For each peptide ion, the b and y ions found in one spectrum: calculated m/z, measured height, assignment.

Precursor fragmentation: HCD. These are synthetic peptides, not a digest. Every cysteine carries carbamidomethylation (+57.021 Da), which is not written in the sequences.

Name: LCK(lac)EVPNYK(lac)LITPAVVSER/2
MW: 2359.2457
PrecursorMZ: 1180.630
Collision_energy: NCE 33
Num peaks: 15
175.119 20 y1+
391.194 6 y3+
490.262 5 y4+
660.367 3 y6+
757.420 28 y7+
829.959 4 y14++
858.468 30 y8+
971.552 17 y9+
1084.636 20 y10+
1284.752 15 y11+
1447.816 5 y12+
1561.858 6 y13+
1658.911 100 y14+
1757.980 6 y15+
1887.022 3 y16+

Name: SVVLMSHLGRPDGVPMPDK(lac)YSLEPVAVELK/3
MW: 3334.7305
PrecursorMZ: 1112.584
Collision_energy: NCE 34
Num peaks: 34
147.113 32 y1+
187.108 74 b2+
260.197 33 y2+
286.176 98 b3+
389.239 26 y3+
399.260 31 b4+
488.308 29 y4+
530.301 8 b5+
559.345 40 y5+
646.843 7 b12++
675.353 17 b13++
724.888 31 b14++
754.392 10 b7+
755.466 100 y7+
773.414 16 b15++
830.446 10 y14++
838.934 17 b16++
867.476 10 b8+
884.509 25 y8+
944.974 18 b18++
997.593 14 y9+
1045.032 25 b19++
1080.598 23 b10+
1084.625 37 y10+
1126.564 12 b20++
1170.080 11 b21++
1235.138 7 y22++
1247.688 28 y11+
1291.143 14 b23++
1292.678 45 b12+
1349.699 14 b13+
1448.768 52 b14+
1659.884 24 y14+
1676.861 13 b16+

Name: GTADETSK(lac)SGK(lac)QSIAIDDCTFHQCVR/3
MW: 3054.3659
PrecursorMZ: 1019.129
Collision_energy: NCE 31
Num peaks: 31
159.076 56 b2+
175.119 100 y1+
230.114 19 b3+
274.187 18 y2+
345.140 47 b4+
474.183 93 b5+
575.231 46 b6+
611.758 23 y9++
662.263 47 b7+
669.272 20 y10++
711.323 7 b13++
761.332 8 y12++
767.865 13 b14++
846.404 11 y6+
862.379 80 b8+
947.452 9 y7+
949.411 17 b9+
1006.432 18 b10+
1054.968 38 b19++
1105.492 8 b20++
1206.548 9 b11+
1222.509 25 y9+
1247.556 5 b22++
1311.585 23 b23++
1334.607 13 b12+
1337.536 11 y10+
1413.637 45 y23++
1421.639 2 b13+
1521.657 1 y12+
1534.723 2 b14+
1605.760 4 b15+

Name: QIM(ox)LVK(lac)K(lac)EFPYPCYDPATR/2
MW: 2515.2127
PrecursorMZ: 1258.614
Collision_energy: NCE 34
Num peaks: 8
175.119 9 y1+
242.150 5 b2+
276.167 3 y2+
389.185 14 b3+
444.257 100 y4+
502.269 8 b4+
559.283 3 y5+
601.338 5 b5+

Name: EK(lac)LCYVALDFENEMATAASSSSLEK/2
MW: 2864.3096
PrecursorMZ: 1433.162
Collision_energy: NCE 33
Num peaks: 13
147.113 15 y1+
389.239 14 y3+
476.271 37 y4+
563.304 31 y5+
650.336 48 y6+
737.368 100 y7+
766.344 15 b5+
808.405 94 y8+
865.412 94 b6+
879.442 83 y9+
936.450 83 b7+
980.490 66 y10+
1051.527 58 y11+

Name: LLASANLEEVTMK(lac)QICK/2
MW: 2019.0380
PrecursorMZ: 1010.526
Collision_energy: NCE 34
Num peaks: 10
147.113 32 y1+
227.175 100 b2+
298.213 30 b3+
307.143 5 y2+
385.245 15 b4+
456.282 8 b5+
570.325 18 b6+
604.804 5 y9++
683.409 18 b7+
812.451 5 b8+

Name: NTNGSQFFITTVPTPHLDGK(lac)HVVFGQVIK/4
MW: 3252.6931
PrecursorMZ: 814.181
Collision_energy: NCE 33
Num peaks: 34
147.113 14 y1+
216.098 30 b2+
260.197 8 y2+
359.265 5 y3+
387.162 9 b4+
474.194 3 b5+
513.808 4 y9++
544.345 13 y5+
550.310 3 y14+++
582.661 12 y15+++
602.253 4 b6+
642.377 4 y11++
648.695 7 y17+++
691.414 18 y6+
699.891 5 y12++
749.321 9 b7+
756.433 7 y13++
790.482 18 y7+
824.962 10 y14++
873.489 69 y15++
889.551 8 y8+
896.390 9 b8+
924.012 5 y16++
972.539 100 y17++
1022.073 13 y18++
1026.609 9 y9+
1072.597 8 y19++
1123.121 22 y20++
1179.663 9 y21++
1283.747 11 y11+
1398.774 20 y12+
1511.858 11 y13+
1648.917 4 y14+
1944.070 6 y17+

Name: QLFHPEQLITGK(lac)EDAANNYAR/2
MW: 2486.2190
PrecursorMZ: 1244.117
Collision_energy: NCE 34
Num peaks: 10
175.119 29 y1+
242.150 44 b2+
389.218 19 b3+
779.379 100 y7+
894.406 22 y8+
1280.587 31 y11+
1381.634 34 y12+
1494.718 37 y13+
1607.802 16 y14+
1961.956 31 y17+

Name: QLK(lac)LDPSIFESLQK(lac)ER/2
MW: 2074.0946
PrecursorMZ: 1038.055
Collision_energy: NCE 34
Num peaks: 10
175.119 79 y1+
242.150 32 b2+
304.162 10 y2+
442.266 100 b3+
555.350 11 b4+
832.452 19 y6+
961.495 13 y7+
1108.563 26 y8+
1405.732 53 y11+
1520.759 9 y12+

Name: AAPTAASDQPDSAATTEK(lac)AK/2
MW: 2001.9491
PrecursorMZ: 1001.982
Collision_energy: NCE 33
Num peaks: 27
143.081 3 b2+
147.113 4 y1+
218.150 7 y2+
240.134 2 b3+
341.182 26 b4+
412.219 13 b5+
418.266 16 y3+
483.256 12 b6+
547.309 9 y4+
570.288 3 b7+
595.799 2 y11++
648.356 15 y5+
749.404 18 y6+
796.376 2 y15++
813.374 4 b9+
820.441 17 y7+
891.478 7 y8+
930.945 13 y18++
978.510 20 y9+
1093.537 6 y10+
1190.590 100 y11+
1318.649 11 y12+
1433.675 15 y13+
1520.708 32 y14+
1591.745 17 y15+
1662.782 5 y16+
1763.829 3 y17+

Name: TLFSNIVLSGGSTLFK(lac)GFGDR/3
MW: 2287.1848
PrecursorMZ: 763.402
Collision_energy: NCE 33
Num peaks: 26
175.119 31 y1+
215.139 34 b2+
290.146 5 y2+
347.167 22 y3+
362.207 7 b3+
376.190 5 y6++
449.239 2 b4+
449.725 6 y7++
494.236 16 y4+
551.257 100 y5+
563.282 7 b5+
676.366 18 b6+
700.844 2 y13++
751.373 56 y6+
775.435 11 b7+
888.519 6 b8+
898.442 100 y7+
975.551 3 b9+
1011.526 38 y8+
1089.594 4 b11+
1112.573 18 y9+
1199.605 9 y10+
1256.627 9 y11+
1313.648 18 y12+
1400.680 20 y13+
1513.765 13 y14+

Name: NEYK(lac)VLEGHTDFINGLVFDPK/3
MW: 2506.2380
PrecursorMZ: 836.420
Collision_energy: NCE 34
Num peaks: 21
147.113 16 y1+
244.093 38 b2+
244.166 100 y2+
359.193 7 y3+
407.156 16 b3+
506.261 12 y4+
605.329 7 y5+
607.272 9 b4+
718.413 3 y6+
775.435 6 y7+
844.918 3 y15++
889.478 14 y8+
901.460 8 y16++
950.994 4 y17++
1002.562 3 y9+
1051.052 3 y18++
1132.583 3 y19++
1149.630 6 y10+
1264.657 6 y11+
1365.705 8 y12+
1559.785 6 y14+

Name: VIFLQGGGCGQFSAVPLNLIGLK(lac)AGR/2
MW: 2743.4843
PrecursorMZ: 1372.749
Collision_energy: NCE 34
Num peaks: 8
175.119 40 y1+
213.160 16 b2+
303.178 19 y3+
360.228 19 b3+
503.294 11 y4+
673.399 30 y6+
1223.747 100 y11+
1480.885 19 y14+